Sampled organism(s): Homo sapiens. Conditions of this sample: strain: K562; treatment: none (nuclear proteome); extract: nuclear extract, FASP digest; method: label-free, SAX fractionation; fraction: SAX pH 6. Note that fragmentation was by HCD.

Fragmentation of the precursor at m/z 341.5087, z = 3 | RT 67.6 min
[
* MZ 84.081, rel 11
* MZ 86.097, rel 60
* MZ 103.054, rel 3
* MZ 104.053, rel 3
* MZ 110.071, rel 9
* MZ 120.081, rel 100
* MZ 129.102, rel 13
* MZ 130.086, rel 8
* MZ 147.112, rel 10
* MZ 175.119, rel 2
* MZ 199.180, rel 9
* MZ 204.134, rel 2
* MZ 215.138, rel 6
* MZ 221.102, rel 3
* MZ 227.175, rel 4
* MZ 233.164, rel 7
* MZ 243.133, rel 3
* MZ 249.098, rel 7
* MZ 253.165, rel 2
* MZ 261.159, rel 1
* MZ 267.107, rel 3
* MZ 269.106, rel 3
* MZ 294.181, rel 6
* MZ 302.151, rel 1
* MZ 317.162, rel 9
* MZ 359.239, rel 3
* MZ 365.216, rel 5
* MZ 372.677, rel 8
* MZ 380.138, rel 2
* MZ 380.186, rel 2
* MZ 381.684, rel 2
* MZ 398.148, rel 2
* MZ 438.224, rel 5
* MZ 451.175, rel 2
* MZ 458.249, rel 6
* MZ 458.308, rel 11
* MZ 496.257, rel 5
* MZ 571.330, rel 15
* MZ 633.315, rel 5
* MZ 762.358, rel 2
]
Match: FLEHMAFK (firm)
Modifications: none | Elemental formula: C49H71N11O11S | Monoisotopic mass: 1021.5055 Da | Precursor mass error: -1.2 ppm | Bond coverage: 7 of 7 | Organism: Homo sapiens
Matched peaks:
[
* MZ 84.081, rel 11, ann immonium K-17
* MZ 86.097, rel 60, ann immonium L/I
* MZ 103.054, rel 3, ann ?
* MZ 104.053, rel 3, ann immonium M
* MZ 110.071, rel 9, ann immonium H
* MZ 120.081, rel 100, ann immonium F
* MZ 129.102, rel 13, ann y1-18
* MZ 130.086, rel 8, ann y1-17
* MZ 147.112, rel 10, ann y1
* MZ 175.119, rel 2, ann ?
* MZ 199.180, rel 9, ann ?
* MZ 204.134, rel 2, ann ?
* MZ 215.138, rel 6, ann LE-28 internal
* MZ 221.102, rel 3, ann ?
* MZ 227.175, rel 4, ann ?
* MZ 233.164, rel 7, ann a2
* MZ 243.133, rel 3, ann LE internal
* MZ 249.098, rel 7, ann EH-18 internal
* MZ 253.165, rel 2, ann ?
* MZ 261.159, rel 1, ann b2
* MZ 267.107, rel 3, ann EH internal
* MZ 269.106, rel 3, ann HM internal
* MZ 294.181, rel 6, ann y2
* MZ 302.151, rel 1, ann ?
* MZ 317.162, rel 9, ann y5^2
* MZ 359.239, rel 3, ann ?
* MZ 365.216, rel 5, ann y3
* MZ 372.677, rel 8, ann y6-18^2
* MZ 380.138, rel 2, ann EHM-18 internal
* MZ 380.186, rel 2, ann ?
* MZ 381.684, rel 2, ann y6^2
* MZ 398.148, rel 2, ann EHM internal
* MZ 438.224, rel 5, ann y7^2
* MZ 451.175, rel 2, ann ?
* MZ 458.249, rel 6, ann ?
* MZ 458.308, rel 11, ann ?
* MZ 496.257, rel 5, ann y4
* MZ 571.330, rel 15, ann ?
* MZ 633.315, rel 5, ann y5
* MZ 762.358, rel 2, ann y6
]